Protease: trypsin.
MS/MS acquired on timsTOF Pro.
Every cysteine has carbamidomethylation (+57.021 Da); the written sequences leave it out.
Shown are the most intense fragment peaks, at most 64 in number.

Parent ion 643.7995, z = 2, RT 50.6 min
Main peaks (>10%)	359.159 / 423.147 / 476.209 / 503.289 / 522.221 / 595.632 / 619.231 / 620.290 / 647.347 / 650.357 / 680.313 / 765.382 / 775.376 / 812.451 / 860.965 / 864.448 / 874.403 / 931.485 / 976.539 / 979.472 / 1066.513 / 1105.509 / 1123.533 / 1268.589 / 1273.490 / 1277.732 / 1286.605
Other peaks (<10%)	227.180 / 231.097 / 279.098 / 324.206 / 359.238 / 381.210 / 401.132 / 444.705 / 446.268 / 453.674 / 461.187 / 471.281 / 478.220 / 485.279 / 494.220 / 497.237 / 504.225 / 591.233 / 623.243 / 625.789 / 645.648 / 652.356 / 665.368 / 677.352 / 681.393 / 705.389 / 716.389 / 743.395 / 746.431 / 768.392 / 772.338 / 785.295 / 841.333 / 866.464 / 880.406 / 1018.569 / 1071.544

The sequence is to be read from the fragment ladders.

The precursor has m/z 643.7995 and charge 2+, which gives a neutral mass of 1285.584 Da.

Reading from the C-terminal end, the y series starts at water plus a proton (19.018):
y(n) 359.238: +340.220 = a gap of unknown composition
y(n) 446.268: +87.030 = S
y(n) 503.289: +57.021 = G
y(n) 650.357: +147.068 = F
y(n) 765.382: +115.025 = D
y(n) 864.448: +99.066 = V
y(n) 979.472: +115.024 = D
y(n) 1066.513: +87.041 = S
y(n) 1123.533: +57.020 = G
Difference between MH+ and the last y ion: 163.06 = Y

b-ion series, N-terminus onward, starting at 1.007 (a proton):
b(n) 423.147: +422.140 = a gap of unknown composition
b(n) 522.221: +99.074 = V
b(n) 841.333: +319.112 = a gap of unknown composition

From these steps alone: YGSDVDFGS(340.220 Da).

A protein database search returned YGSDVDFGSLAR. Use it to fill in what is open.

The gap of 340.220 is LAR, calculated 340.222.
Peptide mass: 1285.594 Da (calculated).

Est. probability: 0.99
Ion assignments: y3 (359.238), b4 (423.147), y4 (446.268), y5-H2O (485.279), a5 (494.220), y5 (503.289), b5 (522.221), b6-H2O (619.231), y6 (650.357), y7 (765.382), b8 (841.333), y8 (864.448), y9 (979.472), y10 (1066.513), y11-H2O (1105.509), y11 (1123.533)